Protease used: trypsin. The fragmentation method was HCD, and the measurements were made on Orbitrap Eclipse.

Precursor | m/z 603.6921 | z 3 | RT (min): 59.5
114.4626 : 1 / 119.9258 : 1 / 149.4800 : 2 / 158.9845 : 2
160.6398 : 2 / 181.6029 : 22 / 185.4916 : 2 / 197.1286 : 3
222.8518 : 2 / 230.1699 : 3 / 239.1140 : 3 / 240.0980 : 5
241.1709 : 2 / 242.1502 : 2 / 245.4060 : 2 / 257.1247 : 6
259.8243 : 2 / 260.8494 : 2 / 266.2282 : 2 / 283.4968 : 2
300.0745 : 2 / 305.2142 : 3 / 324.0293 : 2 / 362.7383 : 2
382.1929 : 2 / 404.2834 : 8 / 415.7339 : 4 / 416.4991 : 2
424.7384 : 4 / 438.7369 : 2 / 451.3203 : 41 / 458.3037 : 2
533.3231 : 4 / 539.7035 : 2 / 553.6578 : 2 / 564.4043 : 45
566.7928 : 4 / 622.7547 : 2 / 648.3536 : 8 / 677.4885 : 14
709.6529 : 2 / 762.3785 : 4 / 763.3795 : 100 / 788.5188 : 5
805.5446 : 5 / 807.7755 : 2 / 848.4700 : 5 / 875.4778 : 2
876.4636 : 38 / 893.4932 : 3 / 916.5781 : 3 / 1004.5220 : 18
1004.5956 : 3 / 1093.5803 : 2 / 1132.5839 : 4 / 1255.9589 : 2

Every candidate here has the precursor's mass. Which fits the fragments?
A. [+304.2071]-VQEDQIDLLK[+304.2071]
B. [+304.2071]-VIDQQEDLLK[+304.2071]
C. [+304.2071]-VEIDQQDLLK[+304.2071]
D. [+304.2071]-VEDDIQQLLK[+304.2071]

[+304.2071]-VEDDIQQLLK[+304.2071], candidate D.

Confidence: confident, 99%
Peak labels: y1 at 451.3203, y2 at 564.4043, y3 at 677.4885, y4 at 805.5446, b1 at 404.2834, b2 at 533.3231, b3 at 648.3536, b4 at 763.3795, b5 at 876.4636, b6 at 1004.5220, b7 at 1132.5839, y4-NH3 at 788.5188, y5-NH3 at 916.5781, a5 at 848.4700, IQ internal at 242.1502, QQ internal at 257.1247, whole tag at 305.2142